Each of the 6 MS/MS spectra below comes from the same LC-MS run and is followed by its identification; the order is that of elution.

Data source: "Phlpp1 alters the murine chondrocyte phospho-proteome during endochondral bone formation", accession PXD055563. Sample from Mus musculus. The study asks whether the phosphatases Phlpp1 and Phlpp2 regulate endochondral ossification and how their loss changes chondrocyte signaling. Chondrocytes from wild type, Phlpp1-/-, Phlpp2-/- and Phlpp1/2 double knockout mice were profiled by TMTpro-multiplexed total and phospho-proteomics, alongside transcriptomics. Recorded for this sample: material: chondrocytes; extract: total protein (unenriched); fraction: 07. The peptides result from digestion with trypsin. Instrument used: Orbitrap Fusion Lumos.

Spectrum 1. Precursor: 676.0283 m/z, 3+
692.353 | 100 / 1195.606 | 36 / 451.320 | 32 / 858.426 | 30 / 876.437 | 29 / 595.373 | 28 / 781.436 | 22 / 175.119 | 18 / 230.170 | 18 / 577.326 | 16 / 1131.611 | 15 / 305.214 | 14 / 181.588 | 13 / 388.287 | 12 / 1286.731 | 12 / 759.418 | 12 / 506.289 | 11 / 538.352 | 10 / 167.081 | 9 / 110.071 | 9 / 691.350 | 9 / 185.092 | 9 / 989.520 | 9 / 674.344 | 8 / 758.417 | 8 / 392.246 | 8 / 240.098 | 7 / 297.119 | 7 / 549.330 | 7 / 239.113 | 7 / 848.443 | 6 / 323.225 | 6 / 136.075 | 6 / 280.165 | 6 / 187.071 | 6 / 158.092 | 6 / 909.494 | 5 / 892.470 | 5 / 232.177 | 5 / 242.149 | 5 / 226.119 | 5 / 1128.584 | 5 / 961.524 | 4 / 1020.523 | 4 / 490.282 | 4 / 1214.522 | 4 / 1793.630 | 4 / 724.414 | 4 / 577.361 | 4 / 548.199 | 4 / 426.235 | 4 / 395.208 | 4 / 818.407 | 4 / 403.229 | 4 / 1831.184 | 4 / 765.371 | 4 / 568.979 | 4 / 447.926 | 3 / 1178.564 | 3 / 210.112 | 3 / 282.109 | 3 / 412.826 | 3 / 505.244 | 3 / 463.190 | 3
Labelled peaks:
451.32	y1
538.35	y2
595.37	y3
724.41	y4
781.44	y5
909.49	y6
392.25	b1
506.29	b3
577.33	b4
692.35	b5
876.44	b7
989.52	b8
577.36	y3-18
892.47	y6-17
1020.52	y7-17
674.34	b5-18
858.43	b7-18
549.33	a4
848.44	a7
961.52	a8
167.08	PS-18 internal
185.09	PS internal
187.07	AD internal
242.15	LQ internal
426.24	PSLQ internal
305.21	cleaved tag
Best candidate: [+304.2071]-SGGADPSLQQGEGSK[+304.2071]
Confidence in the match: almost certain, 99%
Not ruled out: none close
Calculated mass: 2025.0624 Da

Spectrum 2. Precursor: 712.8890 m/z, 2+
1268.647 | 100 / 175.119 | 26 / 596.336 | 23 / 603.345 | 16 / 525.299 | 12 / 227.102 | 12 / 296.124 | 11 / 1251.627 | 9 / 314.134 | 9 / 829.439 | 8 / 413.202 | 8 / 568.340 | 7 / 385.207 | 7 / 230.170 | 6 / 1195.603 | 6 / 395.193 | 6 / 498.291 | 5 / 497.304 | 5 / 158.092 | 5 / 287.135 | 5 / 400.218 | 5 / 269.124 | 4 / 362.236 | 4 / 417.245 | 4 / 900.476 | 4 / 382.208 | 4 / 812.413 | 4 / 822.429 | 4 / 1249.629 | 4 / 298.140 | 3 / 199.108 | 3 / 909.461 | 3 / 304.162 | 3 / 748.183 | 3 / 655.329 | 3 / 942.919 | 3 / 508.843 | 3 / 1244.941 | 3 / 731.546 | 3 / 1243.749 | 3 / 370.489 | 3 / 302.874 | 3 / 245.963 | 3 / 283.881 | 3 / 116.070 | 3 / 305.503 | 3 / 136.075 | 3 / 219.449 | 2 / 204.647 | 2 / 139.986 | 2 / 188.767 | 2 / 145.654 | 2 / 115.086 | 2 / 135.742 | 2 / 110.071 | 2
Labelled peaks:
175.12	y1
304.16	y2
417.25	y3
603.35	y5
829.44	y7
900.48	y8
362.24	b1
525.30	b2
596.34	b3
822.43	b5
909.46	b6
158.09	y1-17
287.14	y2-17
400.22	y3-17
812.41	y7-17
497.30	a2
568.34	a3
296.12	PES-18 internal
298.14	APE internal
314.13	PES internal
413.20	PESV internal
655.33	PESVLE internal
136.08	imm. Y
Best candidate: [+304.2071]-GYAPESVLER
Confidence in the match: almost certain, 99%
Not ruled out: none close
Calculated mass: 1423.7632 Da

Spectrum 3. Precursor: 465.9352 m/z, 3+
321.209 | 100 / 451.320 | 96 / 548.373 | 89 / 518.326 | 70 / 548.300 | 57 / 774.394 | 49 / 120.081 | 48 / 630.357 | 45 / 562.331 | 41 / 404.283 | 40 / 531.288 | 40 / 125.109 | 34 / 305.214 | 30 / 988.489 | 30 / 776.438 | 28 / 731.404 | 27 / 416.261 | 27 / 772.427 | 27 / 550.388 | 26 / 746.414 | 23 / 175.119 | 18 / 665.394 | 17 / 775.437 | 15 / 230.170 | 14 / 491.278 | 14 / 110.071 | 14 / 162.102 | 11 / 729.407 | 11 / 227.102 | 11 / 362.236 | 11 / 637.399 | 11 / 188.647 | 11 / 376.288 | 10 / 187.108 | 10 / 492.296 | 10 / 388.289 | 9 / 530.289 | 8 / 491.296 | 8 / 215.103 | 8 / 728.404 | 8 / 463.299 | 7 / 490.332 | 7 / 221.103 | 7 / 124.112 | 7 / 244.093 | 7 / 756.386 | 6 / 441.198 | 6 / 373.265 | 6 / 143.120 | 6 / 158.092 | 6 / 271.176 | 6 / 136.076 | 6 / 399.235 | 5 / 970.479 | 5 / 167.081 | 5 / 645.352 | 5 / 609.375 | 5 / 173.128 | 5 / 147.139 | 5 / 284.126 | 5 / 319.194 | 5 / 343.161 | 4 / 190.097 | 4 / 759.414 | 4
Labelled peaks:
175.12	y1
416.26	y3
531.29	y4
630.36	y5
731.40	y6
404.28	b1
518.33	b2
665.39	b3
158.09	y1-17
271.18	y2-17
399.24	y3-17
376.29	a1
490.33	a2
637.40	a3
343.16	VDQ internal
120.08	imm. F
305.21	cleaved tag
Best candidate: [+304.2071]-VNFTVDQIR
Confidence in the match: almost certain, 99%
Not ruled out: none close
Calculated mass: 1394.7843 Da

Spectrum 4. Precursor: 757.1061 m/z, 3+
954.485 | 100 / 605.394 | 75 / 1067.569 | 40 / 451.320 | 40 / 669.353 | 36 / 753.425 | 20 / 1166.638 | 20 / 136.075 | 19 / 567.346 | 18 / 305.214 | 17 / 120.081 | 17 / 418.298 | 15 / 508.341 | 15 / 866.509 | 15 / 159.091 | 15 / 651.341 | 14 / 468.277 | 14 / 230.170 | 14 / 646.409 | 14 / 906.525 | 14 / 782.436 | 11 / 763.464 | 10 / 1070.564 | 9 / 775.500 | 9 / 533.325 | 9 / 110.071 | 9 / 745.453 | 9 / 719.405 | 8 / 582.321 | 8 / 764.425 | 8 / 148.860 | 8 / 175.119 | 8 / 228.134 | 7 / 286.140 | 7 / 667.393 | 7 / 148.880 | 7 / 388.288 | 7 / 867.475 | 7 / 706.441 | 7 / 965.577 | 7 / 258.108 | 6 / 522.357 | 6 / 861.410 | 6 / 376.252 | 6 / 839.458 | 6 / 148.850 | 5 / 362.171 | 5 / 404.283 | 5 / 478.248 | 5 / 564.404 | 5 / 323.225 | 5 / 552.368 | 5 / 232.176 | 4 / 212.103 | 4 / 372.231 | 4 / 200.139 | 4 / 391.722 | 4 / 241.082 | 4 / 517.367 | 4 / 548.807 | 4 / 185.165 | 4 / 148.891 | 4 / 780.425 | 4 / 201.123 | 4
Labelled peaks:
451.32	y1
508.34	y2
605.39	y3
706.44	y4
763.46	y5
468.28	b1
582.32	b2
669.35	b3
782.44	b4
839.46	b5
954.49	b6
1067.57	b7
1166.64	b8
745.45	y5-18
651.34	b3-18
764.43	b4-18
200.14	VQ-28 internal
201.12	SL internal
228.13	VQ internal
286.14	LGD internal
136.08	imm. Y
305.21	cleaved tag
Best candidate: [+304.2071]-YNSLGDLVQVLGTPGK[+304.2071]
Confidence in the match: almost certain, 99%
Not ruled out: none close
Calculated mass: 2268.2975 Da

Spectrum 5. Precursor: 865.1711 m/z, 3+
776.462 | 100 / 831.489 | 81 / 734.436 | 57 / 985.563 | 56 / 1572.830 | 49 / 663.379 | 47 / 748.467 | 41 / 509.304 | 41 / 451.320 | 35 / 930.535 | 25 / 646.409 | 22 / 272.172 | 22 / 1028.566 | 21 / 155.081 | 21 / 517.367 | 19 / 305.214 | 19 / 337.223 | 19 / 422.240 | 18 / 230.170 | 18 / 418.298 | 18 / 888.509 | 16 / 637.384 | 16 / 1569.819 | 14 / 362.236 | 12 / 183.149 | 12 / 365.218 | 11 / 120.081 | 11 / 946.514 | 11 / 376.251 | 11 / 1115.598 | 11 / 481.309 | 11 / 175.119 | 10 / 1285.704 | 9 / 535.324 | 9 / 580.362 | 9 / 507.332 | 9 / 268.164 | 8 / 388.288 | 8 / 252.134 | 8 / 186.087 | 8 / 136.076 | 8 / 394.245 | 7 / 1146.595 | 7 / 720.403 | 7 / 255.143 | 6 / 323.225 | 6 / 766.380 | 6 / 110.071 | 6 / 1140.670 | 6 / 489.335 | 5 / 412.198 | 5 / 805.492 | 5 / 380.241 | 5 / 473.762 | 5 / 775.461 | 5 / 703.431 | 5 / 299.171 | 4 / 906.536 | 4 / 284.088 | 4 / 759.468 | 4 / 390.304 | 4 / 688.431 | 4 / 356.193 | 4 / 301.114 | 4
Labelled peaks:
451.32	y1
580.36	y2
637.38	y3
734.44	y4
831.49	y5
888.51	y6
985.56	y7
362.24	b1
509.30	b2
663.38	b4
776.46	b5
930.54	b7
1140.67	b9
481.31	a2
748.47	a5
155.08	PG internal
186.09	QG internal
252.13	PGP internal
268.16	PGL internal
299.17	GLQ internal
356.19	GLQG internal
365.22	PGLP internal
422.24	PGLPG internal
535.32	PGPIGL internal
120.08	imm. F
305.21	cleaved tag
Best candidate: [+304.2071]-GFPGLPGPIGLQGLPGPPGEK[+304.2071]
Confidence in the match: almost certain, 99%
Not ruled out: none close
Calculated mass: 2592.4925 Da
Probably mixed in: [+304.2071]-IVEGQDAEVGLSPWQVM[+15.9949]LFR/3 at m/z 865.46, with y1 175.12, b2 517.37, b3 646.41, b4 703.43, b6 946.51, b8 1146.60

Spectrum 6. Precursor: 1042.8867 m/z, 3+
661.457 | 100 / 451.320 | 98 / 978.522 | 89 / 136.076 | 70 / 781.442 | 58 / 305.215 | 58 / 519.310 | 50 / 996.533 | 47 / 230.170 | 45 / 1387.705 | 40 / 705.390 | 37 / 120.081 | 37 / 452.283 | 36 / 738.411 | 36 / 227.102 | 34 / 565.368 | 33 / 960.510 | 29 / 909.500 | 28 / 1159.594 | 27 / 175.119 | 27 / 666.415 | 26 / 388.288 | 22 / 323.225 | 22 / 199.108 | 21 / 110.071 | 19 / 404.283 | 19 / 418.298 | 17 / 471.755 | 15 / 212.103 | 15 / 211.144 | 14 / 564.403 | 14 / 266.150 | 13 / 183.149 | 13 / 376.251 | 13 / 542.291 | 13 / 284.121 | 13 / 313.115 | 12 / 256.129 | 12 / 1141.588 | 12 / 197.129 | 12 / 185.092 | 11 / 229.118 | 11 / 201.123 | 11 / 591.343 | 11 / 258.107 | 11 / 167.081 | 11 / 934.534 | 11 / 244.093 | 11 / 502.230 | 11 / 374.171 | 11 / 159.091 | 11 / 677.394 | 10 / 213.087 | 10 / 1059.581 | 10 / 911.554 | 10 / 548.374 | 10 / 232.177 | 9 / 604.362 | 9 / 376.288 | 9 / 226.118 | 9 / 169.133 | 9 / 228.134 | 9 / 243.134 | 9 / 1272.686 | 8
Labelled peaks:
451.32	y1
564.40	y2
661.46	y3
911.55	y5
452.28	b1
565.37	b2
666.42	b3
781.44	b4
909.50	b5
996.53	b6
1159.59	b7
1272.69	b8
1387.71	b9
978.52	b6-18
1141.59	b7-18
183.15	LP-28 internal
199.11	PE-28 internal
201.12	ID-28 internal
211.14	LP internal
227.10	PE internal
229.12	ID internal
244.09	DQ internal
374.17	PEF internal
502.23	PEFQ internal
120.08	imm. F
136.08	imm. Y
305.22	cleaved tag
Best candidate: [+304.2071]-FLTDQSYIDVLPEFQDSYPIK[+304.2071]
Confidence in the match: almost certain, 99%
Not ruled out: none close
Calculated mass: 3125.6458 Da